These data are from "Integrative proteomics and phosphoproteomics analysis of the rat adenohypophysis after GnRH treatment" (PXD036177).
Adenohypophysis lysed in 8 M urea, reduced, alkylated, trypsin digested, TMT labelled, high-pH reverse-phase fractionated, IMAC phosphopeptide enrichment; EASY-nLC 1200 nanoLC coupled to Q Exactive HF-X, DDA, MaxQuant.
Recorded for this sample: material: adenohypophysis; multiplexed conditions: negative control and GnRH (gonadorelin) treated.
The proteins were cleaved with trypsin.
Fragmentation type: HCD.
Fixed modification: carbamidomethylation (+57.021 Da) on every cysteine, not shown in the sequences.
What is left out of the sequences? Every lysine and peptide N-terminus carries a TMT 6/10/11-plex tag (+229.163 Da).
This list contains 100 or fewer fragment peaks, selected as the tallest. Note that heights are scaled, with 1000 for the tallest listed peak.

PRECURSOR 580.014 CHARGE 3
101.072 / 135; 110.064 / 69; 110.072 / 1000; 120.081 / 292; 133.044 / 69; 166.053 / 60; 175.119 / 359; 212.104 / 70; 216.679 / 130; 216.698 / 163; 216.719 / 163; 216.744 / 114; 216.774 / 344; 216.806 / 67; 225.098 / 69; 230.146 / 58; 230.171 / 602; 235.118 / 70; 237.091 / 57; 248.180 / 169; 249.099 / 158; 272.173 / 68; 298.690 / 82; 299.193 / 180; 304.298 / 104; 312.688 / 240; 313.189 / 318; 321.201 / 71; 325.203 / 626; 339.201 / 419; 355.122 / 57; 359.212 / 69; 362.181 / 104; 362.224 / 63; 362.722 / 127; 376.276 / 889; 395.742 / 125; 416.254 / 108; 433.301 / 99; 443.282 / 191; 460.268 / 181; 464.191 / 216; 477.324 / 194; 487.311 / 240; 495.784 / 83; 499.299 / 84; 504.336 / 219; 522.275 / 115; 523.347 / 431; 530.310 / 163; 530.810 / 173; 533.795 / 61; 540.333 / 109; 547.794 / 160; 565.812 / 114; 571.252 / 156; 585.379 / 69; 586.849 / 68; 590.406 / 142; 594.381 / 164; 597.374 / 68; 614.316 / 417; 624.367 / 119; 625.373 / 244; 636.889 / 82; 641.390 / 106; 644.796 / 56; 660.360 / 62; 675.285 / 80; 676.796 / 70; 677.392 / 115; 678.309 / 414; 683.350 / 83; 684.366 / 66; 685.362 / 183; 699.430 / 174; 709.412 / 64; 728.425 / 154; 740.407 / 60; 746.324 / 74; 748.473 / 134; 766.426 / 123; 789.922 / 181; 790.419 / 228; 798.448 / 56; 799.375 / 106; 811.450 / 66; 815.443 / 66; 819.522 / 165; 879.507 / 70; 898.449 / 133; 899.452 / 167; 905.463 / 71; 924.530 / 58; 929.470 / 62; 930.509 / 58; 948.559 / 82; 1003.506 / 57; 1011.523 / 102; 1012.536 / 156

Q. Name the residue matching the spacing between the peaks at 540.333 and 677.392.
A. The separation is 137.059, consistent with histidine (H) at residue mass 137.059.

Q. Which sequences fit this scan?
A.
#1 VNPHLEAGTLTK, high, 99%

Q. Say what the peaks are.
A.
110.072: imm H
376.276: y1
230.171: intact tag
339.201: b4++
477.324: y2
443.282: b2
460.268: b6++
819.522: y6
590.406: y3
748.473: y5
395.742: b5++
677.392: b4
565.812: b9-H2O++
540.333: b3
495.784: b7++
948.559: y7
660.360: b4-NH3
Looks chimeric with: M(+15.99)WDPHNDPNAQGDAFK [z=4] - y2 523.347, y3 594.381, b3 678.309, y4 709.412, y5 766.426